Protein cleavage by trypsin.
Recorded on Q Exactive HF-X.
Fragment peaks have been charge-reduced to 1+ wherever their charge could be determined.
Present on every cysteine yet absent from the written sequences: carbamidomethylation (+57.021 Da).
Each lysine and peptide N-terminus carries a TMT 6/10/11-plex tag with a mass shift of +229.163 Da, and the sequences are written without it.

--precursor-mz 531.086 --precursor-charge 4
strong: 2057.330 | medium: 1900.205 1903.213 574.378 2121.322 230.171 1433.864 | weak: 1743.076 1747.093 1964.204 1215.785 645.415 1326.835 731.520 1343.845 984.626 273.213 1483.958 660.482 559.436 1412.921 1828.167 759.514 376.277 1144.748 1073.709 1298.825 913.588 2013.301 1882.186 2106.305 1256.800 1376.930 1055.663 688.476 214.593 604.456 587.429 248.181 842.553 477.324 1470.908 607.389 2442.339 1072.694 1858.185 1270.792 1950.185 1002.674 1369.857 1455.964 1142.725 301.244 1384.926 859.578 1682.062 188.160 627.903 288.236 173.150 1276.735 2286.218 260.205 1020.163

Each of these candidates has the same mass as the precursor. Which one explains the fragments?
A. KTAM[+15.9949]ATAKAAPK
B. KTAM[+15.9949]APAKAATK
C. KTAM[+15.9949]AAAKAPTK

KTAM[+15.9949]AAAKAPTK, option C. The b and y ion matches total 7 for A, 8 for B and 12 for C.

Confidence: very high
Peak annotations:
whole tag: 230.17
y_1: 376.28
y_2: 477.32
a_1: 559.44
y_3: 574.38
b_1: 587.43
y_4: 645.42
a_2: 660.48
b_2: 688.48
a_3: 731.52
b_3: 759.51
b_4-CH4SO: 842.55
b_5-CH4SO: 913.59
b_6-CH4SO: 984.63
y_5: 1002.67
b_7-CH4SO: 1055.66
y_6: 1073.71
y_7: 1144.75
y_8: 1215.79
y_9-CH4SO: 1298.83
y_10-CH4SO: 1369.86
b_8-CH4SO: 1412.92
y_10: 1433.86
y_11-CH4SO: 1470.91
b_9-CH4SO: 1483.96
b_11-CH4SO: 1682.06
prec: 2121.32